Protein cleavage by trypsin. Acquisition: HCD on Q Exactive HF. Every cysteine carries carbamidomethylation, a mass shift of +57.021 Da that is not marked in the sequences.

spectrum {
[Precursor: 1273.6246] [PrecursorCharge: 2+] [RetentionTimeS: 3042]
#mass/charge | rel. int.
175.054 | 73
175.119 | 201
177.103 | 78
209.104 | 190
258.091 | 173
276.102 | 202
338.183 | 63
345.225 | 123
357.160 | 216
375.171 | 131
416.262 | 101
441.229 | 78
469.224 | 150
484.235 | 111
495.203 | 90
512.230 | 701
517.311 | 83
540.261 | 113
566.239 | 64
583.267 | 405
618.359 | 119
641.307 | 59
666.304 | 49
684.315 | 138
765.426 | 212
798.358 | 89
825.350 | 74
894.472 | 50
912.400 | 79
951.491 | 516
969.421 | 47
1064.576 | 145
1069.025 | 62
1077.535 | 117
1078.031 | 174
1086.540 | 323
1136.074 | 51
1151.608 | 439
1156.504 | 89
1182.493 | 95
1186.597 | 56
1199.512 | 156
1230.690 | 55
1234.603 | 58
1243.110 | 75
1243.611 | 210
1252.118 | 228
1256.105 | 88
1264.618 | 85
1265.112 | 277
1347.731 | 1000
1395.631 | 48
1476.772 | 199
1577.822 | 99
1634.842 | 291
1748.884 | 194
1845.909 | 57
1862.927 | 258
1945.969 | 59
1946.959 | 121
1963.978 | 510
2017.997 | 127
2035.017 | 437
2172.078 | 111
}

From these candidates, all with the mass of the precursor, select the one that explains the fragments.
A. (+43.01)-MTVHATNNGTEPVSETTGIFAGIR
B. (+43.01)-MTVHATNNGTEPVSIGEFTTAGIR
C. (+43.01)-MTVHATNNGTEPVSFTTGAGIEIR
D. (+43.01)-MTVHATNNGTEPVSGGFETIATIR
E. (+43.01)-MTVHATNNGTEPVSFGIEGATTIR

B: (+43.01)-MTVHATNNGTEPVSIGEFTTAGIR.

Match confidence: 90%
Peaks accounted for: 175.054 b1, 175.119 y1, 209.104 int. HA, 258.091 b2-H2O, 276.102 b2, 338.183 int. TVH, 345.225 y3, 357.160 b3-H2O, 375.171 b3, 416.262 y4, 484.235 a4, 512.230 b4, 517.311 y5, 583.267 b5, 618.359 y6, 666.304 b6-H2O, 684.315 b6, 765.426 y7, 798.358 b7, 894.472 y8, 912.400 b8, 951.491 y9, 969.421 b9, 1064.576 y10, 1077.535 y21-H2O²⁺, 1078.031 y21-NH3²⁺, 1086.540 y21²⁺, 1136.074 y22²⁺, 1151.608 y11, 1182.493 b11-NH3, 1186.597 y23²⁺, 1199.512 b11, 1264.618 precursor-H2O²⁺, 1265.112 precursor-NH3²⁺, 1347.731 y13, 1395.631 b13, 1476.772 y14, 1577.822 y15, 1634.842 y16, 1748.884 y17, 1845.909 y18-NH3, 1862.927 y18, 1945.969 y19-H2O, 1946.959 y19-NH3, 1963.978 y19, 2017.997 y20-NH3, 2035.017 y20, 2172.078 y21